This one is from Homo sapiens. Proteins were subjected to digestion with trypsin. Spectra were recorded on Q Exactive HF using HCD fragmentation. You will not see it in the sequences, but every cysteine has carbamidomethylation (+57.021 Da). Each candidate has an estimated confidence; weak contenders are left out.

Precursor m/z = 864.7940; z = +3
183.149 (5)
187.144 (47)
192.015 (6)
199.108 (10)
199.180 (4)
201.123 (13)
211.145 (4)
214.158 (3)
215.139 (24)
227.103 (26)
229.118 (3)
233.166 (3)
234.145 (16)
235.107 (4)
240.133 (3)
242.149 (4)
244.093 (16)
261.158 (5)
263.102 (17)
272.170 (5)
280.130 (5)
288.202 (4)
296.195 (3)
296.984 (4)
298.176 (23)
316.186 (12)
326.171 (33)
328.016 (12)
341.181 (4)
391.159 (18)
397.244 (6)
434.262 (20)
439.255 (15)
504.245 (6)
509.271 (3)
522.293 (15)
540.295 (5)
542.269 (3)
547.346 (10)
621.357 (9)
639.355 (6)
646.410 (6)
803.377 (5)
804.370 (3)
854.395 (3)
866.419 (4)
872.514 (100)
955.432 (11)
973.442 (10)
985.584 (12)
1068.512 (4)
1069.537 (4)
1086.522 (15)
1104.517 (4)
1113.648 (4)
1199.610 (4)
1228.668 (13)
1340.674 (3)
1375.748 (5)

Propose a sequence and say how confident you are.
{"TLTVGSDESTLIFDQIPEVITVSK": 0.99}

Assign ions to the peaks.
int IP-CO = 183.149 | a2 = 187.144 | int PE-CO = 199.108 | int TV = 201.123 | int IP = 211.145 | b2 = 215.139 | int PE = 227.103 | int EV = 229.118 | int IF-CO = 233.166 | y2 = 234.145 | int FD-CO = 235.107 | int QI = 242.149 | int DQ = 244.093 | int IF = 261.158 | int FD = 263.102 | b3-H2O = 298.176 | b3 = 316.186 | int PEV = 326.171 | int FDQ = 391.159 | b4-H2O = 397.244 | y4 = 434.262 | int IPEV = 439.255 | int IFDQ = 504.245 | y5 = 547.346 | y6 = 646.410 | b8 = 803.377 | y8 = 872.514 | b10-H2O = 973.442 | y9 = 985.584 | b11-H2O = 1086.522 | y10 = 1113.648 | b12-H2O = 1199.610 | y11 = 1228.668 | y12 = 1375.748

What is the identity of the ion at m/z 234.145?
Peak m/z 234.145 -> y2: the last 2 residues (SK), charge 1+.

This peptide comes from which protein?
Versican core protein (VCAN, P13611), residues 561 to 584.

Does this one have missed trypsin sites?
Missed sites: 0.